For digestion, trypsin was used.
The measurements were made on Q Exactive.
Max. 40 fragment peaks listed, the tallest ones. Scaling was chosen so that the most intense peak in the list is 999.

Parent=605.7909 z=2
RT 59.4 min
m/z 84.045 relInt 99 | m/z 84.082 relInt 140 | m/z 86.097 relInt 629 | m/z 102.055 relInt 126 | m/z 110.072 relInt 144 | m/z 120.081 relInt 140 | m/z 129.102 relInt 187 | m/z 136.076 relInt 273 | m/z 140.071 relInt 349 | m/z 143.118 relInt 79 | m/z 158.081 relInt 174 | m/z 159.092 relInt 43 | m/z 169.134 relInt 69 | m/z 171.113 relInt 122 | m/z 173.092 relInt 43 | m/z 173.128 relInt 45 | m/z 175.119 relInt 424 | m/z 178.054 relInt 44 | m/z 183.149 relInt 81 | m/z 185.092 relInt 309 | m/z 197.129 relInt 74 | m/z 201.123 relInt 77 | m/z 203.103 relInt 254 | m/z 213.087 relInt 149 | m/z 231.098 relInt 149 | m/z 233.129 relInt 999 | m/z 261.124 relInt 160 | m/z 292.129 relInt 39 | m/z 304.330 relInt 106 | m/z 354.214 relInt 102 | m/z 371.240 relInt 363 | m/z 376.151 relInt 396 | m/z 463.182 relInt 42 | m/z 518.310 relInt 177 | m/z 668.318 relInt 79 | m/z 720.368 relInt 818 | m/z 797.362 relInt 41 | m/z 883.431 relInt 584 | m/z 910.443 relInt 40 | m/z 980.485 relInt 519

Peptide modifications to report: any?
No, nothing to report.

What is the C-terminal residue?
Arginine, symbol R.

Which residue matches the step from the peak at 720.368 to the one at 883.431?
The separation is 163.063, consistent with tyrosine (Y) at residue mass 163.063.

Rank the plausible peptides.
ETPYDSFPVR - very high

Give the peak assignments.
  84.05 immonium E-18
  102.06 a1
  120.08 immonium F
  136.08 immonium Y
  169.13 int PV-28
  175.12 y1
  197.13 int PV
  203.10 a2
  213.09 b2-18
  231.10 b2
  233.13 int PY-28
  261.12 int PY
  354.21 y3-17
  371.24 y3
  376.15 int PYD
  463.18 int PYDS
  518.31 y4
  720.37 y6
  883.43 y7
  980.49 y8

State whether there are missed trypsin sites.
Missed cleavages: none.

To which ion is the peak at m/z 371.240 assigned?
Peak m/z 371.240 -> y3: the last 3 residues (PVR), charge 1+.

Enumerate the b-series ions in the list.
b2.